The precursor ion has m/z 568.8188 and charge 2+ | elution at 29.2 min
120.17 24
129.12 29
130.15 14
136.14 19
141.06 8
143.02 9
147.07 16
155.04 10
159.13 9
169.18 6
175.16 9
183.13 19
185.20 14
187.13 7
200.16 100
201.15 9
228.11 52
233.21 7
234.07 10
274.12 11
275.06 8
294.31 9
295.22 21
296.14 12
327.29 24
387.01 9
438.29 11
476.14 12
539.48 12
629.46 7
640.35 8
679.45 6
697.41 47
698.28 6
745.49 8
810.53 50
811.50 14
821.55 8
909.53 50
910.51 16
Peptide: NIVIGTTGFSK (confidence 0.99)
Chemical formula: C51H85N13O16 | Theoretical neutral mass: 1135.6237 Da | Share of listed intensity explained: 66% | Bond coverage: 8 of 10 | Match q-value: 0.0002 | Protein match: 4-hydroxy-tetrahydrodipicolinate reductase (dapB, P57246) | Location: 97-107 | Precursor neutral mass: 1135.623 Da
Labelled peaks:
120.17 24 imm F
129.12 29 y1-H2O
130.15 14 ?
136.14 19 ?
141.06 8 ?
143.02 9 ?
147.07 16 y1
155.04 10 ?
159.13 9 ?
169.18 6 ?
175.16 9 ?
183.13 19 ?
185.20 14 ?
187.13 7 ?
200.16 100 a2
201.15 9 ?
228.11 52 b2
233.21 7 ?
234.07 10 y2
274.12 11 ?
275.06 8 ?
294.31 9 ?
295.22 21 ?
296.14 12 ?
327.29 24 b3
387.01 9 ?
438.29 11 y4
476.14 12 ?
539.48 12 y5
629.46 7 ?
640.35 8 y6
679.45 6 y7-H2O
697.41 47 y7
698.28 6 y7 M+1
745.49 8 ?
810.53 50 y8
811.50 14 y8 M+1
821.55 8 ?
909.53 50 y9
910.51 16 y9 M+1

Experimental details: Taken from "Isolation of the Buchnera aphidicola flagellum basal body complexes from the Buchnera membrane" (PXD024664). Sample origin: Buchnera aphidicola str. APS (Acyrthosiphon pisum). Tests a procedure to isolate flagellum basal body complexes from the membrane of the aphid endosymbiont Buchnera aphidicola. Samples were taken at five successive purification steps (lysate, pH 10, first spin, third spin, final pellet) and analysed by proteomics to follow the enrichment of flagellum-related proteins. Experimental condition: strain: APS (symbiont of Acyrthosiphon pisum); material: Buchnera cells isolated from pea aphids; host: Acyrthosiphon pisum line LSR1, 4th instar. The enzyme used for digestion was trypsin. Instrument | Orbitrap Fusion. Low-resolution MS/MS; allow 0.5 m/z on fragment masses.